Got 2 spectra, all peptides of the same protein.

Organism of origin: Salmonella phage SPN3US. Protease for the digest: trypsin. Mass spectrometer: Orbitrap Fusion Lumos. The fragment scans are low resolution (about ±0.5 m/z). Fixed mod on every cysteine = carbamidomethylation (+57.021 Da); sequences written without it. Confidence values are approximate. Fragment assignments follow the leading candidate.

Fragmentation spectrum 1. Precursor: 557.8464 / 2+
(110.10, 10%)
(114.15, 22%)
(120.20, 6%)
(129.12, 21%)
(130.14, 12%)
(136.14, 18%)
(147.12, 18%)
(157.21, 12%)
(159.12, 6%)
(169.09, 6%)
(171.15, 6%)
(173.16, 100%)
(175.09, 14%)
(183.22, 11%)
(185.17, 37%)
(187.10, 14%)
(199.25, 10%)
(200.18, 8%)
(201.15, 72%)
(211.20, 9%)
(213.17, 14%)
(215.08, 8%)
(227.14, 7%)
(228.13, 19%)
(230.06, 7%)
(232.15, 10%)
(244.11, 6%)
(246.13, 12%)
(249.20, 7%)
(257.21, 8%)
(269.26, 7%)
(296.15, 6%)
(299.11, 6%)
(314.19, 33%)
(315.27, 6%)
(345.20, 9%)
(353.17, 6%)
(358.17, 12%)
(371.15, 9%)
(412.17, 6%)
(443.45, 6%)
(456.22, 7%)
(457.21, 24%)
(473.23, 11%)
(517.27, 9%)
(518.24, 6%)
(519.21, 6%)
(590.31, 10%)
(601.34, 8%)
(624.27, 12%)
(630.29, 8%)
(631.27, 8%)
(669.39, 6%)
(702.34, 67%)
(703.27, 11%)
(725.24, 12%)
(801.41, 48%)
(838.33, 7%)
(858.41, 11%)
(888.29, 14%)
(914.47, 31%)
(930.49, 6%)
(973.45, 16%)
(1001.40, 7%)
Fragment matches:
129.12	y1-H2O
147.12	y1
173.16	a2
201.15	b2
228.13	y2-H2O
246.13	y2
296.15	b3-H2O
314.19	b3
345.20	y3
456.22	y4-NH3
473.23	y4
601.34	y5
624.27	b6-H2O
702.34	y6
703.27	y6 13C
801.41	y7
914.47	y8
Peptide: SLLVTQQVVK
Confidence: high, 99%

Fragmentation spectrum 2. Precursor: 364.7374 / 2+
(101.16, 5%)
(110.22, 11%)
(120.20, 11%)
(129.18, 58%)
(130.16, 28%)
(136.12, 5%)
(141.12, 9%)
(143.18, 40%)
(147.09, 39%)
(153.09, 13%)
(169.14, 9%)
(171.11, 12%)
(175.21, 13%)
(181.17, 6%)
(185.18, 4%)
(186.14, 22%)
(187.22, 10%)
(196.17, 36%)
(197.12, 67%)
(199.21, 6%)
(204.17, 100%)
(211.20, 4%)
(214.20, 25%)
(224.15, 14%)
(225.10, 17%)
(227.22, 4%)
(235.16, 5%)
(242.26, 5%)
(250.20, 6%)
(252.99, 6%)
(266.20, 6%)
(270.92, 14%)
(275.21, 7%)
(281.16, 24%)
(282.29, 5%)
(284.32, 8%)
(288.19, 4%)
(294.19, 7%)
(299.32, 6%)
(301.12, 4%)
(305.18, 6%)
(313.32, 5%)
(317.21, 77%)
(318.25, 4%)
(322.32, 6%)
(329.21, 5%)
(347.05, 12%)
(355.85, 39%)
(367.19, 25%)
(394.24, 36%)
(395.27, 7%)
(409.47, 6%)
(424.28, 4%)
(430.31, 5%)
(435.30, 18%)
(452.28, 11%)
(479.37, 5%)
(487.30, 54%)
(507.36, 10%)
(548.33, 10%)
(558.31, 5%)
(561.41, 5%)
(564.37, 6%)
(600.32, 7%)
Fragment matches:
101.16	a1
129.18	y1-H2O
147.09	y1
186.14	y2-H2O
204.17	y2
214.20	a2
224.15	b2-H2O
225.10	b2-NH3
242.26	b2
281.16	b3-H2O
317.21	y3
355.85	precursor-H2O++
394.24	b4-H2O
430.31	y4
487.30	y5
507.36	b5-H2O
564.37	b6-H2O
600.32	y6
Peptide: QLGILGK
Confidence: high, 99%

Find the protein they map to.
Putative virion structural protein 8 (SPN3US_0081, G5DEH4).

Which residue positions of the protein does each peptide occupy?
QLGILGK (174-180), SLLVTQQVVK (635-644).

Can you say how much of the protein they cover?
They account for 17 of the protein's 913 residues (2%).